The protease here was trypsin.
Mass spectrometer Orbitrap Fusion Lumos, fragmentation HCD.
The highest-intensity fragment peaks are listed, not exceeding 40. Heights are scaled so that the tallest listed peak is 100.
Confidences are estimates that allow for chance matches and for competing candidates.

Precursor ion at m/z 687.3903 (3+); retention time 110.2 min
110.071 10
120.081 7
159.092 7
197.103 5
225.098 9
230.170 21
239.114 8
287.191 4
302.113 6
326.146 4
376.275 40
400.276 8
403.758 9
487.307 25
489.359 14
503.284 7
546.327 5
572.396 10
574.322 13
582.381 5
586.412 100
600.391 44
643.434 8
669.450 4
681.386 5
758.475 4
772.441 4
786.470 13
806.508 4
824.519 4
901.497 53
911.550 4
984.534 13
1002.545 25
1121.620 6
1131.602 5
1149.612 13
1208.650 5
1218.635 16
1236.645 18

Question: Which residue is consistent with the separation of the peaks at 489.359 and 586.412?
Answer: The gap comes to 97.053. The residue that fits is proline (P), residue mass 97.053.

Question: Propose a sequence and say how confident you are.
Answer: (tmt)-GLSIWDTFSHTPLK(tmt)
Estimated confidence: 0.99

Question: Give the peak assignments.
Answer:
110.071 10 imm. H
120.081 7 imm. F
159.092 7 imm. W
197.103 5 int(SH-CO)
225.098 9 int(SH)
230.170 21 whole tag
239.114 8 int(HT)
287.191 4 b1+
302.113 6 int(WD)
326.146 4 int(SHT)
376.275 40 y1+
400.276 8 b2+
403.758 9 y5-H2O++
487.307 25 b3+
489.359 14 y2+
503.284 7 n/a
546.327 5 n/a
572.396 10 a4+
574.322 13 n/a
582.381 5 b4-H2O+
586.412 100 y3+
600.391 44 b4+
643.434 8 n/a
669.450 4 y4-H2O+
681.386 5 parent-H2O+++
758.475 4 a5+
772.441 4 n/a
786.470 13 b5+
806.508 4 y5-H2O+
824.519 4 y5+
901.497 53 b6+
911.550 4 y6+
984.534 13 b7-H2O+
1002.545 25 b7+
1121.620 6 a8+
1131.602 5 b8-H2O+
1149.612 13 b8+
1208.650 5 a9+
1218.635 16 b9-H2O+
1236.645 18 b9+

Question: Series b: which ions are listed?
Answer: b1, b2, b3, b4, b5, b6, b7, b8 and b9.

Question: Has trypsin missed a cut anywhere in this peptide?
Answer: There are none.

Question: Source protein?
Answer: Lactase/phlorizin hydrolase (Lct, F8VPT3), residues 1406 to 1419.

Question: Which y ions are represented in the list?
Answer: y1, y2, y3, y5 and y6.